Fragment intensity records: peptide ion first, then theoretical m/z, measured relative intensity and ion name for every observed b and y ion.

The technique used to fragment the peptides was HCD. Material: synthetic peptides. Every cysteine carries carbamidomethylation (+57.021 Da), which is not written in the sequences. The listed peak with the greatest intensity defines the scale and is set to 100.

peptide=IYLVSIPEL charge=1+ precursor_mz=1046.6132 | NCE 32
132.102 1 y1
261.145 4 y2
277.155 100 b2
358.197 46 y3
390.239 50 b3
471.281 4 y4
489.307 5 b4
576.339 7 b5

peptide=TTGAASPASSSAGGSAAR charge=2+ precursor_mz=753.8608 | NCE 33
203.103 6 b2
260.124 7 b3
331.161 9 b4
402.198 5 b5
489.230 4 b6
509.749 16 y12 2+
518.268 6 y6
553.265 5 y13 2+
589.305 3 y7
676.337 8 y8
763.369 9 y9
850.401 15 y10
921.438 8 y11
1018.491 100 y12
1105.523 36 y13
1176.560 19 y14
1304.619 9 y16

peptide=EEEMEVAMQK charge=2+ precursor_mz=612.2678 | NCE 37
147.113 34 y1
259.092 41 b2
275.171 60 y2
388.135 12 b3
406.212 63 y3
477.249 100 y4
576.317 62 y5
705.360 55 y6
836.400 34 y7
965.443 16 y8
1094.486 5 y9

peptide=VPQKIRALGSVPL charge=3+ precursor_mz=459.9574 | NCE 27
132.102 5 y1
197.128 4 b2
229.155 100 y2
325.187 2 b3
453.798 1 b8 2+
463.295 1 y9 2+
482.309 1 b9 2+
525.825 54 b10 2+
566.366 13 b5
575.359 38 b11 2+
591.372 1 y11 2+
925.583 1 y9
1050.642 7 b10

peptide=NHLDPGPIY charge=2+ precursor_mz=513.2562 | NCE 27
182.081 27 y1
252.109 4 b2
289.140 1 b5 2+
295.165 1 y2
317.651 4 b6 2+
365.193 4 b3
366.177 24 b7 2+
392.218 4 y3
422.719 1 b8 2+
449.239 1 y4
480.220 18 b4
546.292 4 y5
577.273 1 b5
634.294 100 b6
661.319 1 y6
731.347 2 b7
844.431 28 b8

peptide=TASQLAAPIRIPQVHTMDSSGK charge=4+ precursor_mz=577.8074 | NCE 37
147.113 51 y1
173.092 100 b2
204.134 26 y2
260.124 10 b3
291.166 23 y3
378.198 51 y4
388.183 4 b4
431.690 17 y8 2+
493.225 23 y5
501.267 6 b5
555.963 34 y15 3+
579.642 25 y16 3+
603.321 18 y17 3+
624.266 26 y6
641.016 12 y18 3+
725.313 57 y7
728.372 8 y13 2+
784.914 10 y14 2+
833.441 81 y15 2+
862.372 35 y8
868.959 41 y16 2+
904.478 64 y17 2+
961.020 23 y18 2+
1186.552 8 y11

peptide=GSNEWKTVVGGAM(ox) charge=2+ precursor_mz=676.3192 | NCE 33
145.061 1 b2
166.053 100 y1
237.090 33 y2
259.104 3 b3
294.112 27 y3
351.133 23 y4
388.146 8 b4
450.202 26 y5
549.270 1 y6
574.226 7 b5
650.318 2 y7
702.321 2 b6
778.413 6 y8
803.368 4 b7
902.437 6 b8
964.492 6 y9
1001.505 5 b9
1115.548 3 b11
1186.585 3 b12

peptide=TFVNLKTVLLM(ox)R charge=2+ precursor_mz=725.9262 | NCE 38
175.119 25 y1
249.123 100 b2
348.192 18 b3
435.238 5 y3
438.770 4 y7 2+
462.235 13 b4
495.312 3 y8 2+
548.323 9 y4
552.334 3 y9 2+
575.319 7 b5
601.868 4 y10 2+
647.391 9 y5
703.414 1 b6
748.439 27 y6
804.461 2 b7
876.534 21 y7
903.530 1 b8
989.618 6 y8
1103.661 7 y9
1202.729 3 y10

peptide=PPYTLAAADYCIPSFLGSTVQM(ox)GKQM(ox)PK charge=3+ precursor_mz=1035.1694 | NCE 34
147.113 8 y1
195.113 4 b2
244.166 24 y2
358.176 20 b3
391.201 11 y3
459.224 21 b4
519.260 6 y4
572.308 22 b5
643.345 39 b6
662.323 4 y12 2+
704.376 13 y6
714.382 39 b7
785.419 37 b8
851.411 12 y7
884.442 13 y16 2+
900.446 100 b9
979.470 9 y8
1063.510 30 b10
1078.538 6 y9
1179.586 9 y10
1223.540 48 b11
1266.618 6 y11
1323.640 18 y12
1336.624 31 b12
1583.792 5 y14
1767.877 9 y16

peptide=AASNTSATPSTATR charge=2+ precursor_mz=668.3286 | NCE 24
143.081 5 b2
175.119 2 y1
230.114 4 b3
276.167 3 y2
344.156 8 b4
347.204 3 y3
445.204 21 b5
448.251 2 y4
496.754 2 y10 2+
532.236 8 b6
535.283 2 y5
553.775 4 y11 2+
597.291 13 y12 2+
603.273 9 b7
632.336 100 y6
632.810 2 y13 2+
704.321 13 b8
733.384 55 y7
804.421 44 y8
888.406 1 b10
891.453 67 y9
992.501 24 y10
1060.491 1 b12
1106.544 5 y11
1161.538 1 b13
1193.576 3 y12

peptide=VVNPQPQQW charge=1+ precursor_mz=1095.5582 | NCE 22
199.144 1 b2
313.187 4 b3
333.156 4 y2
410.240 1 b4
538.298 16 b5
558.267 100 y4
635.351 3 b6
686.326 2 y5
763.410 8 b7
783.378 88 y6
891.468 27 b8
897.421 35 y7
996.490 1 y8

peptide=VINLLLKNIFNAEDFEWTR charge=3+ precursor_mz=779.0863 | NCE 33
175.119 25 y1
213.160 70 b2
276.167 26 y2
327.203 98 b3
440.287 46 b4
454.800 9 b8 2+
462.246 53 y3
511.342 4 b9 2+
553.371 28 b5
591.289 33 y4
666.455 12 b6
677.416 6 b12 2+
738.357 85 y5
794.550 10 b7
835.402 25 y13 2+
853.384 100 y6
891.944 16 y14 2+
908.593 39 b8
948.486 13 y15 2+
982.427 79 y7
1005.028 7 y16 2+
1021.677 31 b9
1053.464 65 y8
1062.050 23 y17 2+
1167.506 78 y9
1168.745 6 b10
1314.575 48 y10
1427.659 15 y11
1541.702 25 y12
1669.797 9 y13

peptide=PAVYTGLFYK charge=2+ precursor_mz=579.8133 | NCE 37
147.113 28 y1
169.097 100 b2
268.166 44 b3
310.176 27 y2
457.245 27 y3
570.329 4 y4
589.298 3 b6
627.350 11 y5
702.382 2 b7
728.398 13 y6
891.461 16 y7
990.529 9 y8
1061.567 9 y9